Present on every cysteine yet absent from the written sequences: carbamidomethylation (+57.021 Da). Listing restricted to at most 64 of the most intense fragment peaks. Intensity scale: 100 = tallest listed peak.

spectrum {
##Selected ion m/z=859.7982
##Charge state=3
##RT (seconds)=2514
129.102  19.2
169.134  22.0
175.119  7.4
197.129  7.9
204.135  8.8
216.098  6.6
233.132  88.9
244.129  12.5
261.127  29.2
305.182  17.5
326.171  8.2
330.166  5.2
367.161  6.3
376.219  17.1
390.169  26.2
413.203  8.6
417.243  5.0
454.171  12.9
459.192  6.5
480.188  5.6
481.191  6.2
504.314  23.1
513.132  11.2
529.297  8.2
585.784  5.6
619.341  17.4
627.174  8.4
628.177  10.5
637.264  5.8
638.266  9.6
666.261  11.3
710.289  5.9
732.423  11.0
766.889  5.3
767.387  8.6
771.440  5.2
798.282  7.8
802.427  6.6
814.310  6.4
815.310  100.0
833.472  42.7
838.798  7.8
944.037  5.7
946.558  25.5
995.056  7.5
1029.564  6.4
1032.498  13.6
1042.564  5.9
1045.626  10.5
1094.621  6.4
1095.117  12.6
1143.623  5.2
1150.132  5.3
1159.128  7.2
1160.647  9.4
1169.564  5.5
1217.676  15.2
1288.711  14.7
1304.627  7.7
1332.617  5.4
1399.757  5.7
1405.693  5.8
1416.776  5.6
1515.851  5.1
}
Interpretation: M(+15.99)IESLTKDKVQAGDVITIDKATGK
Reliability: very strong
Molecular formula: C110H193N29O39S
Monoisotopic mass: 2576.3731 Da
Error: -0.1 ppm
From protein: RuvB-like 2 (RUVBL2, Q9Y230)
Position in protein: 178-201
Species: Homo sapiens
Measured neutral mass: 2576.373 Da
Order taken from the database: M1-I2, S4-T6, K7-K9, G23-K24
Peak labels: 129.102 [y1-H2O]; 197.129 [b2-CH4SO]; 204.135 [y2]; 233.132 [a2]; 244.129 [KD internal]; 261.127 [b2]; 305.182 [y3]; 326.171 [b3-CH4SO]; 330.166 [IES internal]; 376.219 [y4]; 390.169 [b3]; 413.203 [b4-CH4SO]; 417.243 [y8²⁺]; 459.192 [b4-H2O]; 504.314 [y5]; 619.341 [y6]; 732.423 [y7]; 766.889 [b14²⁺]; 767.387 [b14²⁺ M+1]; 833.472 [y8]; 944.037 [y18²⁺]; 946.558 [y9]; 1045.626 [y10]; 1094.621 [y21²⁺]; 1095.117 [y21²⁺ M+1]; 1150.132 [y22-H2O²⁺]; 1159.128 [y22²⁺]; 1160.647 [y11]; 1217.676 [y12]; 1288.711 [y13]; 1416.776 [y14]; 1515.851 [y15]

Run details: In terms of species, the sample is from Homo sapiens. Digest: trypsin. How were the ions fragmented? By HCD.